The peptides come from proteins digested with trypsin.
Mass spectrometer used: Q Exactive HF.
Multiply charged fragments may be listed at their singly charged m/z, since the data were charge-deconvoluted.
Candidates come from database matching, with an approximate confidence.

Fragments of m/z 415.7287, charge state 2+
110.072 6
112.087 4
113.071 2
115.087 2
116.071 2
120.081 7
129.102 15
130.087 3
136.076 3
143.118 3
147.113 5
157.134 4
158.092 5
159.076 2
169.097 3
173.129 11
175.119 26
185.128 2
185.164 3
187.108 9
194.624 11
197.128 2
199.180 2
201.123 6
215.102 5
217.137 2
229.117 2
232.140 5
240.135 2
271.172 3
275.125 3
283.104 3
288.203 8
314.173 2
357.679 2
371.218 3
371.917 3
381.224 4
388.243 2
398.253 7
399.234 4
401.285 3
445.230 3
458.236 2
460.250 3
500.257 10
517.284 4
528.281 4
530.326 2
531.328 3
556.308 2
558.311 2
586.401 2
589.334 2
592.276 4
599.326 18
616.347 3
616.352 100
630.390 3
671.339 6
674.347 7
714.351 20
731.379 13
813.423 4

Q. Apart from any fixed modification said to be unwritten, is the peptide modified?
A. No reportable modification.

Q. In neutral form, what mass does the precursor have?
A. Using (m/z − 1.00728) × 2, the mass is 829.443 Da.

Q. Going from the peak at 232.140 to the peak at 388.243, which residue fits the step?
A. The peaks are 156.103 apart, matching arginine (R) with residue mass 156.101.

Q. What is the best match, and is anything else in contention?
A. VDVERGR (very high, 99%)

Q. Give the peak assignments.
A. y5 at 616.352, y1 at 175.119, y6-NH3 at 714.351, y6 at 731.379, y4-NH3 at 500.257, a2 at 187.108, internal VE-CO at 201.123, b2 at 215.102, y1-NH3 at 158.092, y2 at 232.140, y4 at 517.284, immonium R-NH3 at 112.087, y3-NH3 at 371.218, y6-NH3(2+) at 357.679, internal VE at 229.117, y3 at 388.243, b3 at 314.173

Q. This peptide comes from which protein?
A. RRM domain-containing protein (LOC100822879, I1I596), residues 211 to 217; the same sequence is also encoded elsewhere (other genes: 1).

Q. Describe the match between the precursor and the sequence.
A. The calculated m/z comes out at 415.7276, for an error of +2.7 ppm.

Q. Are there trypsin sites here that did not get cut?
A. 1 (after R5).

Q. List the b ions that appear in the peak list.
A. b2 and b3.